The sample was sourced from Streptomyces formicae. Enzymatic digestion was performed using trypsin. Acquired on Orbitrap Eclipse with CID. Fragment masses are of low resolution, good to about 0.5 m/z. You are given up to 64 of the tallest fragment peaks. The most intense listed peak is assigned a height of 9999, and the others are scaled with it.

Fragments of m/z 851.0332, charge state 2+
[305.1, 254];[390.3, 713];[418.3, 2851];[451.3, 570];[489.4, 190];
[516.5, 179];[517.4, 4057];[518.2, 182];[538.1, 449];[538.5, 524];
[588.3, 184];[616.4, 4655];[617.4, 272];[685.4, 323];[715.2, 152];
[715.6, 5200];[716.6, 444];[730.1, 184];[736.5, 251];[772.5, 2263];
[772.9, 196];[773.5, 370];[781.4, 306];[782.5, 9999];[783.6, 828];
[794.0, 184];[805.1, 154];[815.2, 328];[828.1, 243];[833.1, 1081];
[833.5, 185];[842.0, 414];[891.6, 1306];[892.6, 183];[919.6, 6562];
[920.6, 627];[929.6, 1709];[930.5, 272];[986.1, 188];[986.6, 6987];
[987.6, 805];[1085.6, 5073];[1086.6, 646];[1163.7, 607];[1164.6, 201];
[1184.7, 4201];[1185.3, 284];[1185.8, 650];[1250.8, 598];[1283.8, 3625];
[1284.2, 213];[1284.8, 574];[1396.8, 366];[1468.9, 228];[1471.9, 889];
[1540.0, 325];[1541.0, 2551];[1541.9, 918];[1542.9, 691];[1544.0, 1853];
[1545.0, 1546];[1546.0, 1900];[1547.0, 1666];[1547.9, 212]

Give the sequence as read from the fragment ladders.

The neutral mass of the precursor (m/z 851.0332, 2+) is 1700.052 Da.

We read the y series from the C-terminus, starting from water plus a proton (19.018):
y1 451.3: +432.3 = K(+304.21)
y2 538.5: +87.2 = S
y3 685.4: +146.9 = F
y4 782.5: +97.1 = P
y5 929.6: +147.1 = F
y6 986.6: +57.0 = G
y7 1085.6: +99.0 = V
y8 1184.7: +99.1 = V
y9 1283.8: +99.1 = V
How far from the last y ion to MH+? 417.3 = L/I with the terminal +304.21

b ions in order from the N-terminus, measured from a proton (1.007):
b1 418.3: +417.3 = L/I with the terminal +304.21
b2 517.4: +99.1 = V
b3 616.4: +99.0 = V
b4 715.6: +99.2 = V
b5 772.5: +56.9 = G
b6 919.6: +147.1 = F
b8 1163.7: +244.1 = perhaps D + E, or F + P, or L/I + M, or M(+15.99) + P (order unknown)
b9 1250.8: +87.1 = S
MH+ less water exceeds the last b ion by 432.2, corresponding to K(+304.21)

The peptide that matches is (tmtpro)-LVVVGFPFSK(tmtpro), with a calculated mass of 1700.052 Da. The masses do not tell L from I, so that choice is not read from the ladders.

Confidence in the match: 99%
Labelled peaks:
| m/z | ion |
|---|---|
| 390.3 | a1 |
| 418.3 | b1 |
| 451.3 | y1 |
| 489.4 | a2 |
| 517.4 | b2 |
| 518.2 | b2 isotope |
| 538.5 | y2 |
| 616.4 | b3 |
| 617.4 | b3 isotope |
| 685.4 | y3 |
| 715.6 | b4 |
| 716.6 | b4 isotope |
| 772.5 | b5 |
| 782.5 | y4 |
| 783.6 | y4 isotope |
| 842.0 | precursor-H2O++ |
| 891.6 | a6 |
| 919.6 | b6 |
| 920.6 | b6 isotope |
| 929.6 | y5 |
| 930.5 | y5 isotope |
| 986.6 | y6 |
| 987.6 | y6 isotope |
| 1085.6 | y7 |
| 1086.6 | y7 isotope |
| 1163.7 | b8 |
| 1164.6 | b8 isotope |
| 1184.7 | y8 |
| 1250.8 | b9 |
| 1283.8 | y9 |